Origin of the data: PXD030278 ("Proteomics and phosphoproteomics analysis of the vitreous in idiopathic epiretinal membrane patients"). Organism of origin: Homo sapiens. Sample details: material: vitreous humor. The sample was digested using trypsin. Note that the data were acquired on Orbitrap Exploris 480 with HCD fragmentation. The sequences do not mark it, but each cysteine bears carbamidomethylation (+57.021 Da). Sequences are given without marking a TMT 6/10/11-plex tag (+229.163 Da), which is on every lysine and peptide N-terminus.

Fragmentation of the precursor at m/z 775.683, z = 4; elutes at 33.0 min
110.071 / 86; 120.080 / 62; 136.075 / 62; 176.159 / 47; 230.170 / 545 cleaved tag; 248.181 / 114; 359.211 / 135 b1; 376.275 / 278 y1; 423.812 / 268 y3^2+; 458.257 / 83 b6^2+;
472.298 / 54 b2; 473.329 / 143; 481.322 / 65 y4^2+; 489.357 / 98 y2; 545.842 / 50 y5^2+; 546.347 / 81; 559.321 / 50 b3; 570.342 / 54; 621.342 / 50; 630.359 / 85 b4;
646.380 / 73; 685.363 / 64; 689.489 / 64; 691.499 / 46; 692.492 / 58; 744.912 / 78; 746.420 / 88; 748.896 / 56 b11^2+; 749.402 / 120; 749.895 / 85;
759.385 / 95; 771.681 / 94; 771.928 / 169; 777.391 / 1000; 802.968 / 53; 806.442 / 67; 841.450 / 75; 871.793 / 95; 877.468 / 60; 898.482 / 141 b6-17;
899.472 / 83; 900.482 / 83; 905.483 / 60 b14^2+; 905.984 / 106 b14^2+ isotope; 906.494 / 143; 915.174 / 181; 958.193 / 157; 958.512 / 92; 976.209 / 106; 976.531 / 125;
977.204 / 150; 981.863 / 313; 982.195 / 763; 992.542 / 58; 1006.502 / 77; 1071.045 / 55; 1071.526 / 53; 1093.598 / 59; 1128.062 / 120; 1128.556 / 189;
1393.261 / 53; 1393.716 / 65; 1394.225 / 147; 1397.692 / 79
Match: ELSAERPLNEQIAEAEEDKIK
How sure: very strong, 99%
Mods: only the fixed ones; Molecular formula: C126[13C]12H230N31[15N]3O45; Theoretical neutral mass: 3098.7068 Da; Matched intensity: 25%; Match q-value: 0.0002; Observed mass: 3098.703 Da